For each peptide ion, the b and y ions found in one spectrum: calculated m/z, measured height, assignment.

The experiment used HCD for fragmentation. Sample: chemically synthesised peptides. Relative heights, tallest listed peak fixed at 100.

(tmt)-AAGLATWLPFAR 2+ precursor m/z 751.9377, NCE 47
175.119 | 100 y1
246.156 | 17 y2
301.207 | 82 b1
372.244 | 44 b2
393.224 | 4 y3
429.266 | 74 b3
490.277 | 50 y4
542.350 | 62 b4
603.361 | 9 y5
613.387 | 67 b5
714.435 | 54 b6
789.441 | 6 y6
890.488 | 4 y7
900.514 | 6 b7
961.525 | 4 y8
1013.598 | 2 b8
1131.631 | 4 y10
1202.668 | 4 y11

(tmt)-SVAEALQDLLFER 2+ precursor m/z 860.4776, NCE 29
175.119 | 36 y1
304.162 | 6 y2
317.202 | 25 b1
416.271 | 30 b2
451.230 | 5 y3
487.308 | 20 b3
564.314 | 3 y4
616.350 | 38 b4
677.398 | 100 y5
687.387 | 24 b5
792.425 | 12 y6
800.472 | 23 b6
920.484 | 15 y7
928.530 | 14 b7
1033.568 | 19 y8
1043.557 | 93 b8
1104.605 | 34 y9
1156.641 | 15 b9
1233.647 | 20 y10
1269.725 | 20 b10
1304.684 | 37 y11
1403.753 | 18 y12
1416.794 | 4 b11
1545.836 | 21 b12

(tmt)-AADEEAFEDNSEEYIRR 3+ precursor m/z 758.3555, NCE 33
175.119 | 56 y1
301.207 | 8 b1
304.187 | 21 y4^2
368.709 | 20 y5^2
372.244 | 6 b2
433.230 | 4 y6^2
476.746 | 7 y7^2
487.271 | 41 b3
533.767 | 100 y8^2
591.281 | 25 y9^2
607.367 | 4 y4
616.314 | 31 b4
736.410 | 6 y5
745.357 | 67 b5
764.855 | 19 y12^2
816.394 | 96 b6
829.376 | 5 y13^2
893.898 | 24 y14^2
963.462 | 26 b7
986.930 | 5 y16^2
1049.974 | 33 b16^2
1066.528 | 7 y8
1092.505 | 16 b8
1207.532 | 36 b9

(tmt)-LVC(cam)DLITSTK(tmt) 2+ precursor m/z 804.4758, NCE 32
343.254 | 77 b1
376.276 | 32 y1
442.323 | 57 b2
477.323 | 23 y2
564.355 | 37 y3
602.353 | 15 b3
665.403 | 74 y4
717.380 | 100 b4
778.487 | 36 y5
830.464 | 49 b5
891.571 | 67 y6
943.548 | 48 b6
1006.598 | 20 y7
1044.596 | 20 b7
1131.628 | 8 b8
1166.629 | 59 y8
1232.676 | 5 b9
1265.697 | 53 y9